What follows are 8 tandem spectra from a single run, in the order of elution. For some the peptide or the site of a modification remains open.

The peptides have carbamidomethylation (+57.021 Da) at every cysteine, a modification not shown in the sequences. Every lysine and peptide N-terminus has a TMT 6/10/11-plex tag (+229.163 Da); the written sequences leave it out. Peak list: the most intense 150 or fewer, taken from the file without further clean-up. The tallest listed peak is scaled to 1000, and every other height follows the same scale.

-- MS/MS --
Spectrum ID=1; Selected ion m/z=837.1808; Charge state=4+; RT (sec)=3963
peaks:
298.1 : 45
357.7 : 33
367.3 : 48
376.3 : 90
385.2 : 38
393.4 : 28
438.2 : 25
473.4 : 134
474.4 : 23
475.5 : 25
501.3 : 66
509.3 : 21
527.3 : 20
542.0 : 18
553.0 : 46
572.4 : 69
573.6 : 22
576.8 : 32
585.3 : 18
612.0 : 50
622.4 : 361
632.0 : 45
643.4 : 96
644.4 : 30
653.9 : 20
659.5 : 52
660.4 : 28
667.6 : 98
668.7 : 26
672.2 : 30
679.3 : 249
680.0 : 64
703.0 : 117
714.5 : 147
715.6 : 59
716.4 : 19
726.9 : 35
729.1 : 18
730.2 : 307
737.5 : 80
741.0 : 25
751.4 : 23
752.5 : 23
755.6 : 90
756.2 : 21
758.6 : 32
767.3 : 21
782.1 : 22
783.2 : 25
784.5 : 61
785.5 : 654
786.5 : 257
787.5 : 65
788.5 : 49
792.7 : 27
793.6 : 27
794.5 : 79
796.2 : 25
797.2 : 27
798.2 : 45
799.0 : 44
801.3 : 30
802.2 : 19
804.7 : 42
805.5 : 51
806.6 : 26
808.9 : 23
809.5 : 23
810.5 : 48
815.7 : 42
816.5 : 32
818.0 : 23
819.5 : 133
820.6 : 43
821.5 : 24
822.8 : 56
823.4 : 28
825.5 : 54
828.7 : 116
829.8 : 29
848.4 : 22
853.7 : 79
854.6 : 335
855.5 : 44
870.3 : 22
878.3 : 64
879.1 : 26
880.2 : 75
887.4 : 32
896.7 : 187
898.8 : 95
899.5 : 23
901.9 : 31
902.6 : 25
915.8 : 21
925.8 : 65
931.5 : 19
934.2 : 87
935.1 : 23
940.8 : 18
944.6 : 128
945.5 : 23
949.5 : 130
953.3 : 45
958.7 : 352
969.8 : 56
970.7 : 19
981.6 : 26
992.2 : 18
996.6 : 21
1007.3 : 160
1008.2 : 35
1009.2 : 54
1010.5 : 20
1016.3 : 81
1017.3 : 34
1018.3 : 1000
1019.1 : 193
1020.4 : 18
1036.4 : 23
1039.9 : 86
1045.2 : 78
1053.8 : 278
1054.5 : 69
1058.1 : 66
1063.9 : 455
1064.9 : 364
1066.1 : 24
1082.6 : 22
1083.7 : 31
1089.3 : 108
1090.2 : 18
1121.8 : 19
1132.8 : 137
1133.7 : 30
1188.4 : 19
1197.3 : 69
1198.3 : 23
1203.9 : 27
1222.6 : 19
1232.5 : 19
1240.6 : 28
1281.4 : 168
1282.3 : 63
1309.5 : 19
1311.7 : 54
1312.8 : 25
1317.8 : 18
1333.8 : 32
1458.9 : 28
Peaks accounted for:
376.3 y1+
473.4 y2+
659.5 y4+
1458.9 y9+
730.2 y9++
898.8 y12++
934.2 y13++
1018.3 y15++
679.3 y15+++
1053.8 y16++
703.0 y16+++
1089.3 y17++
1132.8 y18++
755.6 y18+++
1281.4 y21++
949.5 y25+++
1016.3 y27+++
501.3 b3+
572.4 b4+
643.4 b5+
714.5 b6+
785.5 b7+
1082.6 b10+
1240.6 b12+
1311.7 b13+
944.6 b19++
854.6 y21+++ or a8+
474.4 y2+ 13C
573.6 b4+ 13C
644.4 b5+ 13C
660.4 y4+ 13C
715.6 b6+ 13C
786.5 b7+ 13C
1312.8 b13+ 13C
Interpretation: AAEAAAAPAESAAPAAGEEPSKEEGEPK with a sodium ion in place of a proton (+21.982 Da) (unlocalised), fairly confident

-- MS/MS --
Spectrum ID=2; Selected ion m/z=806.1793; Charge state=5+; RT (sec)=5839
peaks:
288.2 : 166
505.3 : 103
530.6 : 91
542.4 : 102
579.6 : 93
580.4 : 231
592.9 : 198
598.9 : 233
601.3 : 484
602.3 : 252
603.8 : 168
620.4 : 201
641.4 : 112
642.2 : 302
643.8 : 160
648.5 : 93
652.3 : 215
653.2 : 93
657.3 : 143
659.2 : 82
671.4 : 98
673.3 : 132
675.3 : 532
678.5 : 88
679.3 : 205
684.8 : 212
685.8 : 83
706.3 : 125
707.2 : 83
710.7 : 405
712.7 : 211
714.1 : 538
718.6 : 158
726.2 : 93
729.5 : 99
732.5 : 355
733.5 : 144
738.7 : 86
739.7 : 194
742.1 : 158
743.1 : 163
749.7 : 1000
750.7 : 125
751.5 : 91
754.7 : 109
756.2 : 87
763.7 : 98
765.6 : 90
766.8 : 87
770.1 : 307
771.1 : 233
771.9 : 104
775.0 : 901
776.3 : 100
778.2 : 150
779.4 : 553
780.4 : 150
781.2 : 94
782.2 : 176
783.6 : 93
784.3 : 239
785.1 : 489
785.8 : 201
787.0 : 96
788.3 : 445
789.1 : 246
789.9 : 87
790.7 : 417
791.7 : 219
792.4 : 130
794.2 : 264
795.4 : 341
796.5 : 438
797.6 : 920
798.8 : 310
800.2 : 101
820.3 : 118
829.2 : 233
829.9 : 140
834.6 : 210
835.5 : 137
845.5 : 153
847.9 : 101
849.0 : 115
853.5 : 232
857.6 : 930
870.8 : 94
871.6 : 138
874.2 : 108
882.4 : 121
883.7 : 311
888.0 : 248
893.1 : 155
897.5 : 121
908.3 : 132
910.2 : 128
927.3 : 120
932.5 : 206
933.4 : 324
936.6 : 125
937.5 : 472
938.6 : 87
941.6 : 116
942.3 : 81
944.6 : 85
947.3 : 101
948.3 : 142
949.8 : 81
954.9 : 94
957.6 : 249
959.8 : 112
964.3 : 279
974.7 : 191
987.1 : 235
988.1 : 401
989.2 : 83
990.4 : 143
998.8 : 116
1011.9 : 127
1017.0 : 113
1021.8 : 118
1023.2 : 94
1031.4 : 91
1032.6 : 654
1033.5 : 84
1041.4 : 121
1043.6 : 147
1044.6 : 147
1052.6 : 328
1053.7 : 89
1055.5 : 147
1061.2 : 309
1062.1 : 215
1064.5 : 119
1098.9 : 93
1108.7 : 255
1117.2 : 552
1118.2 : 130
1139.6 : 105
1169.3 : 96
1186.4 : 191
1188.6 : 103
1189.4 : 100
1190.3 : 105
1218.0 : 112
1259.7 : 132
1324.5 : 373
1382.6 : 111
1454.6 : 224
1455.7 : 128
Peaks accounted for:
542.4 y4+
671.4 y5+
1188.6 y9+
937.5 y13++
988.1 y14++
1052.6 y15++
1117.2 y16++
790.7 y17+++
1061.2 y24+++
601.3 b3+
732.5 b4+
845.5 b5+
932.5 b6+
714.1 b10++
779.4 b11++
602.3 b3+ 13C
733.5 b4+ 13C
Interpretation: QQDMISHDELMVHEETVKNDEEQMETHER selected as M+1, confident
Bond coverage: 14 of 28
Order taken from the database: Q1-D3, H7-L10, V17-D20, E21-M24, T26-R29

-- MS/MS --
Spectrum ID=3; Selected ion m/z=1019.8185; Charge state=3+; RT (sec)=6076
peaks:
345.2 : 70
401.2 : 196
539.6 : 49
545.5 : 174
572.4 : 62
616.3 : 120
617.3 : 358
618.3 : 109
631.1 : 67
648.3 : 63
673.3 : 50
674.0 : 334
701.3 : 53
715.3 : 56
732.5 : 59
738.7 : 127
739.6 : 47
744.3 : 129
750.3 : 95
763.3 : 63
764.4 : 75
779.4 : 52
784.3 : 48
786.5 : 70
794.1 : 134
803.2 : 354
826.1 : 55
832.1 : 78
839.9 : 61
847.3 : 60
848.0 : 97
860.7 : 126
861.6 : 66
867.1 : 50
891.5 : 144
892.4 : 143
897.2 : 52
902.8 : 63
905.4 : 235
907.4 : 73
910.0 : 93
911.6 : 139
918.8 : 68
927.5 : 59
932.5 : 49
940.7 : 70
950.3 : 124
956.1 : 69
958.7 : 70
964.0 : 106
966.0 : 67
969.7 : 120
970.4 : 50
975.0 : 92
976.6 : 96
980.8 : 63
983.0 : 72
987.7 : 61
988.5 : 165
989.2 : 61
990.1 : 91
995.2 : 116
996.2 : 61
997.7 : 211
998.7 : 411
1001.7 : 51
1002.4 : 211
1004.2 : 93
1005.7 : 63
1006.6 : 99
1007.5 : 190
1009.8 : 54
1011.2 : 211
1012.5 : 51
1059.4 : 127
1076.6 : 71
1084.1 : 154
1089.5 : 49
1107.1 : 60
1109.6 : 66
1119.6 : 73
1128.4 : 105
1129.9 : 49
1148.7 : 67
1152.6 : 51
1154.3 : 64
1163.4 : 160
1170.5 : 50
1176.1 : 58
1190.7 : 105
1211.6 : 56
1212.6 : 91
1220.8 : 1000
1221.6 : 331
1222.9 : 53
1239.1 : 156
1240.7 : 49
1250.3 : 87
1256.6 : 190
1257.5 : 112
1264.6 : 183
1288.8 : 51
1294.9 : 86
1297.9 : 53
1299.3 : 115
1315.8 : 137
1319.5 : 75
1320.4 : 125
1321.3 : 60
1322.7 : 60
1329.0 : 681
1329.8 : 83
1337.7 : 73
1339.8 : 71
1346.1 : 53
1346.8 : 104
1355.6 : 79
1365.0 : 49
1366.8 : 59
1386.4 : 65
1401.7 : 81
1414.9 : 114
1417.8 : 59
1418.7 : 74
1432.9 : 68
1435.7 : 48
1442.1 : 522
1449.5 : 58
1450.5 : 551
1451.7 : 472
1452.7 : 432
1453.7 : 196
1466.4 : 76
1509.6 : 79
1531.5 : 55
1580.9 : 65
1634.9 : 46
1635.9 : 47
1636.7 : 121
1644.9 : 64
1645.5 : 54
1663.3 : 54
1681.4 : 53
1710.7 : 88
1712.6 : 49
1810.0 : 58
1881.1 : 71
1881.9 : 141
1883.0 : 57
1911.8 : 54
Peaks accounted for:
401.2 y3+
617.3 y5+
1089.5 y7+
1346.8 y10+
674.0 y10++
738.7 y11++
803.2 y12++
860.7 y13++
910.0 y14++
1256.6 y20++
616.3 b4+
763.3 b5+
891.5 b6+
1109.6 b8+
1337.7 b10+
1710.7 b13+
1163.4 b17++
1220.8 b18++
1329.0 b20++
1442.1 b22++
794.1 y12-H2O++
545.5 b3+ or y7++
618.3 y5+ 13C
Interpretation: GEEAFQMSEVDEESGLKDSEPER selected as M+1, confident
Bond coverage: 15 of 22
Order taken from the database: G1-E3, M7-S8, S14-L16, S19-E20, P21-E22

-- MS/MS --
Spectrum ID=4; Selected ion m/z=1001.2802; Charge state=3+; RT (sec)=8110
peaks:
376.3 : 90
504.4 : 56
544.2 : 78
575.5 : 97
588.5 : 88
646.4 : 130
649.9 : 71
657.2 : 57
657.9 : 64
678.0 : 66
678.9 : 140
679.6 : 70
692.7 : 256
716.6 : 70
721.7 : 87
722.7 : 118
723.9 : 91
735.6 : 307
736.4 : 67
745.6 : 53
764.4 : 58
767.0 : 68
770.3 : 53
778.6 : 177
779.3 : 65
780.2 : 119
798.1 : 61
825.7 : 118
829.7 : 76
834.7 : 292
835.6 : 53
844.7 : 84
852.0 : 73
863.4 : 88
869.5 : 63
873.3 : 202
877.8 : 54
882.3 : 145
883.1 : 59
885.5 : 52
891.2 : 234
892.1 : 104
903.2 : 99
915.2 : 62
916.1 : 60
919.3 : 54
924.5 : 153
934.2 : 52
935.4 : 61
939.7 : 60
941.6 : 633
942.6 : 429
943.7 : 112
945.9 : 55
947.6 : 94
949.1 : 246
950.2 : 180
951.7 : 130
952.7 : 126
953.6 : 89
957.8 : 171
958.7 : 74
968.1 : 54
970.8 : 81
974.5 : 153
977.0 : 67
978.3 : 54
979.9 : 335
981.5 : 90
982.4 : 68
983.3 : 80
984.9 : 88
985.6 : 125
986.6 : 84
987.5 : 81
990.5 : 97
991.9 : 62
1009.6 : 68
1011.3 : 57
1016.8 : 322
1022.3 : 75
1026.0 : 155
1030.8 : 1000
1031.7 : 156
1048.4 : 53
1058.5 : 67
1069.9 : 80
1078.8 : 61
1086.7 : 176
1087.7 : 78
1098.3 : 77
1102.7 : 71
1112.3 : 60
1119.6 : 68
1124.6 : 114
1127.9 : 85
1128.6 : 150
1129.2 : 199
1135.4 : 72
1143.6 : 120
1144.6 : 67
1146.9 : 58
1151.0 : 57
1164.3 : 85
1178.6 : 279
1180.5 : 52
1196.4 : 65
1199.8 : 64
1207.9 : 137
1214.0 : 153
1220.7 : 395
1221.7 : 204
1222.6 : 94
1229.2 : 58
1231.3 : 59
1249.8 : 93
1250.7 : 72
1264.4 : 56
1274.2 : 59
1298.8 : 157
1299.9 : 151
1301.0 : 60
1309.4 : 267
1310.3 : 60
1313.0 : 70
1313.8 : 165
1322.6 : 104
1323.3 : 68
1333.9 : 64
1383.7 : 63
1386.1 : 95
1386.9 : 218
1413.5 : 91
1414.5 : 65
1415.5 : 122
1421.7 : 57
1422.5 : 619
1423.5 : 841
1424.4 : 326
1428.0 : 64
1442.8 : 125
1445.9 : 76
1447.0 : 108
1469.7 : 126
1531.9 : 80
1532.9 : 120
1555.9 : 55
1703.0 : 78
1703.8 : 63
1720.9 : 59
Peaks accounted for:
376.3 y1+
504.4 y2+
575.5 y3+
646.4 y4+
745.6 y5+
941.6 y7+
1298.8 y8+
1445.9 y9+
780.2 y10++
1143.6 y16++
1207.9 y17++
716.6 b2+
829.7 b3+
1199.8 b6+
1313.8 b7+
1442.8 b8+
1555.9 b9+
778.6 b9++
1703.0 b10+
852.0 b10++
1030.8 b11++
1128.6 b13++
1178.6 b14++
1214.0 b15++
924.5 y7-NH3+
939.7 b4-H2O+
844.7 y6+ or y11++
1086.7 b5+ or y15++
942.6 y7+ 13C
1299.9 y8+ 13C
1703.8 b10+ 13C
Interpretation: KELQELNELFKPVVAAQK selected as M+1, confident
Bond coverage: 14 of 17
Order taken from the database: Q4-L6, P12-V13

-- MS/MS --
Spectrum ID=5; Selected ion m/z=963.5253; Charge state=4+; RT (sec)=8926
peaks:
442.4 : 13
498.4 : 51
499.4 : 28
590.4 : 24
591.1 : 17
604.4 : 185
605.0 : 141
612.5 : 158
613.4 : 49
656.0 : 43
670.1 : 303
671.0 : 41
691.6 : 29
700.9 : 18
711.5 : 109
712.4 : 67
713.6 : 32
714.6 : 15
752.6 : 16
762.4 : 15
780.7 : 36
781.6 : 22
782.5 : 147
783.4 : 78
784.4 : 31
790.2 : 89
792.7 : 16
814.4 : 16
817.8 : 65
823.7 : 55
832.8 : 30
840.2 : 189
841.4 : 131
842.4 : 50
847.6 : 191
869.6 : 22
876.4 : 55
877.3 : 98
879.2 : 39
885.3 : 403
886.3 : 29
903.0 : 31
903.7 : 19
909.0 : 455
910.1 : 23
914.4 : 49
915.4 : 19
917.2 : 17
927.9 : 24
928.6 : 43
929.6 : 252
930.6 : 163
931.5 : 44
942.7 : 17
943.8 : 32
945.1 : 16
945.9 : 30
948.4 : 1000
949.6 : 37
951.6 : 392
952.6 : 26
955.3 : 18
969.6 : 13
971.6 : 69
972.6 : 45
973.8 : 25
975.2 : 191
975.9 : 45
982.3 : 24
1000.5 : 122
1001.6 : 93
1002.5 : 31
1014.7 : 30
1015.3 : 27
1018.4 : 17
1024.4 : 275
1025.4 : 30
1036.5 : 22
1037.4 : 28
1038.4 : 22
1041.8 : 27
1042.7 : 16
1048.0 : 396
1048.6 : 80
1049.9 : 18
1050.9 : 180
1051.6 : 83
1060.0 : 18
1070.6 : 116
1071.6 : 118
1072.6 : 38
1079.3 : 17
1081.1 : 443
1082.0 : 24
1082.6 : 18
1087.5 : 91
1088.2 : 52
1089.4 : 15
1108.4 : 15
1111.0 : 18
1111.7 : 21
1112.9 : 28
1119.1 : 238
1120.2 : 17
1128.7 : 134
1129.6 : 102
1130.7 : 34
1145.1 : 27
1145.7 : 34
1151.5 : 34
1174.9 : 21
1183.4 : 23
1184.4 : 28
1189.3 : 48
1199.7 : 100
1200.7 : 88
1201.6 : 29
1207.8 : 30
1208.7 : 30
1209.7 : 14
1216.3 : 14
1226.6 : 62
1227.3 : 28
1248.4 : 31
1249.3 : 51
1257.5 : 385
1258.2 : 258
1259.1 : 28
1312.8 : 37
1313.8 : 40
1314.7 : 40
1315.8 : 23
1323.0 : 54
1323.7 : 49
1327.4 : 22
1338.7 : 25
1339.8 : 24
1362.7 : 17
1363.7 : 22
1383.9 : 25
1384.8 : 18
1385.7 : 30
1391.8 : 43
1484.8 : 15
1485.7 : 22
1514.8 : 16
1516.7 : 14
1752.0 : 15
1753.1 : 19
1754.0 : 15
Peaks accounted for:
498.4 y4+
612.5 y5+
711.5 y6+
782.5 y7+
929.6 y8+
1000.5 y9+
1128.7 y10+
1199.7 y11+
1312.8 y12+
1383.9 y13+
1752.0 y17+
1087.5 y21++
1208.7 y23++
1257.5 y24++
971.6 b7+
1070.6 b8+
1207.8 b9+
604.4 b9++
1338.7 b10+
670.1 b10++
840.2 b13++
1050.9 b17++
909.0 b24+++
951.6 b25+++
975.2 b26+++
1048.0 b28+++
1111.7 y10-NH3+
613.4 y5+ 13C
783.4 y7+ 13C
930.6 y8+ 13C
972.6 b7+ 13C
1001.6 y9+ 13C
1129.6 y10+ 13C
1200.7 y11+ 13C
1339.8 b10+ 13C
1384.8 y13+ 13C
1753.1 y17+ 13C
Interpretation: VIGTLEEVHMPQN[Deamidated]GINHPGITALAQAFAVNPLLR, leaning; alternatively VIGTLEEVHMPQNGIN[Deamidated]HPGITALAQAFAVNPLLR, doubtful
The doubt is over which residue is modified.

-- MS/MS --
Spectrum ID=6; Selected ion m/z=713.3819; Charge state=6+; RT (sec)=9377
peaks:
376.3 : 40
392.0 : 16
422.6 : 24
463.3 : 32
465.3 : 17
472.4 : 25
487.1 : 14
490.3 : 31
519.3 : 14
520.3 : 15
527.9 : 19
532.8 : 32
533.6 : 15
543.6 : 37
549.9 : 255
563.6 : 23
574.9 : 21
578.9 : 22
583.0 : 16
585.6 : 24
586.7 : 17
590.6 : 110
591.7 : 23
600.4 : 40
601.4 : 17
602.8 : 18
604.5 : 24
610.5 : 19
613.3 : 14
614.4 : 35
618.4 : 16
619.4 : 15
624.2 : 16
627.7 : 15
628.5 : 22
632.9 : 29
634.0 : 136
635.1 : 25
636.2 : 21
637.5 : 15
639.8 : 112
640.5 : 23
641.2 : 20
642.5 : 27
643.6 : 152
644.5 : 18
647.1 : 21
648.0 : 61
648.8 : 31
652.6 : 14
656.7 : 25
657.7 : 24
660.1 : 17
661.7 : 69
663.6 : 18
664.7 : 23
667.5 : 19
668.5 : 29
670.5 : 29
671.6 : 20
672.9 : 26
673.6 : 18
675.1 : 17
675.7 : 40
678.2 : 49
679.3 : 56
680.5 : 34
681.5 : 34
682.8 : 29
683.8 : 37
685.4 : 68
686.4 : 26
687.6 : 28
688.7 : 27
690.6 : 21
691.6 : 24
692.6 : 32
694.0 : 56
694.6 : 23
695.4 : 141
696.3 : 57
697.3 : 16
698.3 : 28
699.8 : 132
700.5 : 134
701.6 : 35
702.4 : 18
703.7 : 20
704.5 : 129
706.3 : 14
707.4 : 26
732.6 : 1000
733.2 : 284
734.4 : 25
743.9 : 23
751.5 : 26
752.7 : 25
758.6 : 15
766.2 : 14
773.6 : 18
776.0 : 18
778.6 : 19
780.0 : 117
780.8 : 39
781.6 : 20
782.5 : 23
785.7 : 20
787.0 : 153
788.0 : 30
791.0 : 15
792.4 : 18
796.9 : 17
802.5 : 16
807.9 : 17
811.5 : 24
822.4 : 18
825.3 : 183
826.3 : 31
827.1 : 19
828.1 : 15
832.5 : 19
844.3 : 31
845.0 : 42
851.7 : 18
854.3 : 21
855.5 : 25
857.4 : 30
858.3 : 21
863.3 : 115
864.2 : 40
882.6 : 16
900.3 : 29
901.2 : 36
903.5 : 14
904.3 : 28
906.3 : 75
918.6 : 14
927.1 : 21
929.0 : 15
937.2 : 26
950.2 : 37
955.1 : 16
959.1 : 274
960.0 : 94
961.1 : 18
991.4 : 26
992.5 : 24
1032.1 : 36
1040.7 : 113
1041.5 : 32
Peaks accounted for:
376.3 y1+
604.5 y3+
634.0 y9++
732.6 y15+++
787.0 y16+++
863.3 y18+++
643.6 b9++
699.8 b10++
780.0 b11++
959.1 b14++
1040.7 b15++
825.3 b5+ or y17+++
Interpretation: MTLLHFLAELCENDYPDVLKFPDELAHVEK selected as M+1, confident
Bond coverage: 9 of 29
Order taken from the database: M1-E9, N13-D14, P16-F21, P22-H27, V28-E29

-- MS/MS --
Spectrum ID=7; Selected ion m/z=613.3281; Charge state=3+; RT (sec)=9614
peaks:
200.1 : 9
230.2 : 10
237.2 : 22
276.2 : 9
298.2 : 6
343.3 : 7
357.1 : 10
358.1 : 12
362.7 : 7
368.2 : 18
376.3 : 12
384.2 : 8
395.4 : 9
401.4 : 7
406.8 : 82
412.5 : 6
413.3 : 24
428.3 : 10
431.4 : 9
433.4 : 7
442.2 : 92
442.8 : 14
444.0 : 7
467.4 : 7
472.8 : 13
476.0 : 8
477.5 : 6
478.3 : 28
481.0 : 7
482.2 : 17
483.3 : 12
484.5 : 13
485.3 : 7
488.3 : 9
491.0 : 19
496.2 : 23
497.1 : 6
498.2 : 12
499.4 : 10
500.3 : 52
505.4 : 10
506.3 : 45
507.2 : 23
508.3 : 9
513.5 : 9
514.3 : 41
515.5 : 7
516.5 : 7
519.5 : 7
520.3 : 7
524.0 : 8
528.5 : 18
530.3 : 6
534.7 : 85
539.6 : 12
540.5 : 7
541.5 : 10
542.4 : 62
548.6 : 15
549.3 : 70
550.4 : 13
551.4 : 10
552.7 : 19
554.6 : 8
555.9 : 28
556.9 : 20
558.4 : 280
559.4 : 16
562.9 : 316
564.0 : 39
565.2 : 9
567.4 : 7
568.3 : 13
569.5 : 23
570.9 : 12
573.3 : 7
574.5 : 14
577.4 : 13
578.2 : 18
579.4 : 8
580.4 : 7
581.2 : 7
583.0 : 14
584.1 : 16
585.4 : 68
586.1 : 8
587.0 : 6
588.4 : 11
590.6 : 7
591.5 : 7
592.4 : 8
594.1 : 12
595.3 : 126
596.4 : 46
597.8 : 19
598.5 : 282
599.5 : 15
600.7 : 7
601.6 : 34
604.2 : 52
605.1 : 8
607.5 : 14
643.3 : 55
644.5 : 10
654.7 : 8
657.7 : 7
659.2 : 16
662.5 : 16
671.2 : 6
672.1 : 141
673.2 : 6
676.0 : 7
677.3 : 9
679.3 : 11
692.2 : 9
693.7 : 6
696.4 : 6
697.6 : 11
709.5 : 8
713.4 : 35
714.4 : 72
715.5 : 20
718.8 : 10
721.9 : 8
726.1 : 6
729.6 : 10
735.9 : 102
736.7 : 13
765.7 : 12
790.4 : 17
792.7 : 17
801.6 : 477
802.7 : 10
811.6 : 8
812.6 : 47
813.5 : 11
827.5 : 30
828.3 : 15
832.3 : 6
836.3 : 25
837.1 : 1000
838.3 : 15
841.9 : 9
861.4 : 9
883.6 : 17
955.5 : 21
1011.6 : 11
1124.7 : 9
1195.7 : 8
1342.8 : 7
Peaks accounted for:
237.2 y2+
496.2 y4+
643.3 y5+
714.4 y6+
827.5 y7+
955.5 y8+
713.4 b5+
812.6 b6+
406.8 b6++
442.2 b7++
506.3 b8++
562.9 b9++
598.5 b10++
672.1 b11++
735.9 b12++
801.6 b13++
837.1 b14++
478.3 y4-H2O+
497.1 y4+ 13C
644.5 y5+ 13C
715.5 y6+ 13C
813.5 b6+ 13C
828.3 y7+ 13C
Interpretation: LSPDAVAQLAFQMAF, fairly confident
Bond coverage: 10 of 14
Order taken from the database: L1-A5

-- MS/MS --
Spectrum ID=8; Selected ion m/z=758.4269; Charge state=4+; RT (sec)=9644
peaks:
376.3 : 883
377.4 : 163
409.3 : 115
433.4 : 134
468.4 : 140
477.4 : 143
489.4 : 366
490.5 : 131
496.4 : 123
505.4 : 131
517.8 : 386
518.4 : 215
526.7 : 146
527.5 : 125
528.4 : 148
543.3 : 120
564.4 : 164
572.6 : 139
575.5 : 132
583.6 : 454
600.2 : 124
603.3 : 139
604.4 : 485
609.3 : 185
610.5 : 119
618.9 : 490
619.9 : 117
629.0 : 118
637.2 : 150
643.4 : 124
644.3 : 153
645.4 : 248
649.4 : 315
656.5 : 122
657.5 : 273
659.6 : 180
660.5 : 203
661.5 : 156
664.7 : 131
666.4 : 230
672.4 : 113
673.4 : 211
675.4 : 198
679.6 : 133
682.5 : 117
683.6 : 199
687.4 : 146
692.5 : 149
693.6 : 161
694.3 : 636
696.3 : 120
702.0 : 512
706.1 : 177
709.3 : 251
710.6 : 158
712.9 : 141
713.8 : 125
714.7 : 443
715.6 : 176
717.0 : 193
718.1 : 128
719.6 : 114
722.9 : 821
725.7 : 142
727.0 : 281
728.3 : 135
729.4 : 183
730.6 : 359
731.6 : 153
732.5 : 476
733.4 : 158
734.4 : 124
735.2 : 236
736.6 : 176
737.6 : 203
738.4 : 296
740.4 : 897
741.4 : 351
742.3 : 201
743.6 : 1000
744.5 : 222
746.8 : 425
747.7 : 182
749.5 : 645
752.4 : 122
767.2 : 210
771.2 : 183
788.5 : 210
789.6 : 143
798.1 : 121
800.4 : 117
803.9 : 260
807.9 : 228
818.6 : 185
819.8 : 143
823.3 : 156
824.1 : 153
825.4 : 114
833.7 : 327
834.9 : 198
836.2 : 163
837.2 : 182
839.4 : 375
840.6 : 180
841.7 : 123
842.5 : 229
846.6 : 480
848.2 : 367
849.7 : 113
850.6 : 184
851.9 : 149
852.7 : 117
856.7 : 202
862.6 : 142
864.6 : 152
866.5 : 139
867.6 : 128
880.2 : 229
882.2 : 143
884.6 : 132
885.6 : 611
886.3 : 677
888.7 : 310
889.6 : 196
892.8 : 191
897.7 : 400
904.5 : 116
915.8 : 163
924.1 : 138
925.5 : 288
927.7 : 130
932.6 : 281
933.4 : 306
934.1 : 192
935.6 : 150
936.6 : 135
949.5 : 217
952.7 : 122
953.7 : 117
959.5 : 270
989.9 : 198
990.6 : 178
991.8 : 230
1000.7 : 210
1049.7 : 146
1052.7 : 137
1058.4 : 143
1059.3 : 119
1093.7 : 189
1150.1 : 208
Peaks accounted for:
376.3 y1+
489.4 y2+
604.4 y3+
732.5 y4+
933.4 y13++
866.5 b6+
1052.7 b8+
746.8 b12++
885.6 b14++
377.4 y1+ 13C
490.5 y2+ 13C
733.4 y4+ 13C
Interpretation: ALLPELSVLAQQNYTEWLQDLK, fairly confident
Bond coverage: 9 of 21
Order taken from the database: A1-L6, S7-V8, A10-Q12, N13-Y14, T15-L18

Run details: The sample material stems from Homo sapiens. For digestion, trypsin was used. Peptides were fragmented with CID and the spectra were recorded on Orbitrap Fusion Lumos. Fragments were measured at unit resolution, so match them within 0.5 m/z.